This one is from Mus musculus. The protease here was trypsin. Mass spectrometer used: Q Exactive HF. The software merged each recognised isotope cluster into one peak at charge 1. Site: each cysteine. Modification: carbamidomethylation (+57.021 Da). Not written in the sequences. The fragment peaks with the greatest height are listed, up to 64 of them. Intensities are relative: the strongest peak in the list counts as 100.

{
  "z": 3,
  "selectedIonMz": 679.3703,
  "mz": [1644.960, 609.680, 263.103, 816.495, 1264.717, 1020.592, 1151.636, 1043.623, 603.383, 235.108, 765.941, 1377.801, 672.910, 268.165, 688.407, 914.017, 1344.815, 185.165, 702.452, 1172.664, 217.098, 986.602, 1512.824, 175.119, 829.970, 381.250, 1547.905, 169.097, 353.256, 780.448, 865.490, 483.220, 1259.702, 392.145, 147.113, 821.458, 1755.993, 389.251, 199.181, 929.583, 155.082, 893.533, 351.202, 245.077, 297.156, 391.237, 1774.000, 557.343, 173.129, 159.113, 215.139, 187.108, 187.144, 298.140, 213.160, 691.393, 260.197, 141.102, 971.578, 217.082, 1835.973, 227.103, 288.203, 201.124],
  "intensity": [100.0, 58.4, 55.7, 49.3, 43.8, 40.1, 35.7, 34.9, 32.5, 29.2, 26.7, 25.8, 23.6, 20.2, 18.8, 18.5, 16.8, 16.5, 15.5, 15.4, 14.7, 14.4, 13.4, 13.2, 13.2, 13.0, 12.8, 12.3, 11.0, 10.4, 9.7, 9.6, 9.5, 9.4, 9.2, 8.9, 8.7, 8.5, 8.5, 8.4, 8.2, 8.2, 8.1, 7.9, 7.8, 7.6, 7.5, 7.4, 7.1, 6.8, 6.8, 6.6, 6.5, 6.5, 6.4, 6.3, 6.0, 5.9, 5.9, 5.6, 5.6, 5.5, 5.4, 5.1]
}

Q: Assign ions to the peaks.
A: 147.113 is y1; 155.082 is int(PG); 173.129 is int(TV-CO); 201.124 is int(TV); 217.082 is int(DE-CO); 227.103 is int(EP); 235.108 is a2; 245.077 is int(DE); 260.197 is y2; 263.103 is b2; 268.165 is int(PGL); 381.250 is int(PGLI); 391.237 is y3; 392.145 is b3; 688.407 is y6; 765.941 is y14-NH3 2+; 816.495 is y7; 1020.592 is y9; 1151.636 is y10; 1264.717 is y11; 1377.801 is y12; 1547.905 is y14; 1644.960 is y15; 1755.993 is y16-H2O; 1774.000 is y16

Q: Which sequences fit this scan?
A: FDEPGLILMGFKPTVMLK [firm, 99%]

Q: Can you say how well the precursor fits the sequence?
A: Against the calculated m/z of 679.3702, the error is +0.2 ppm.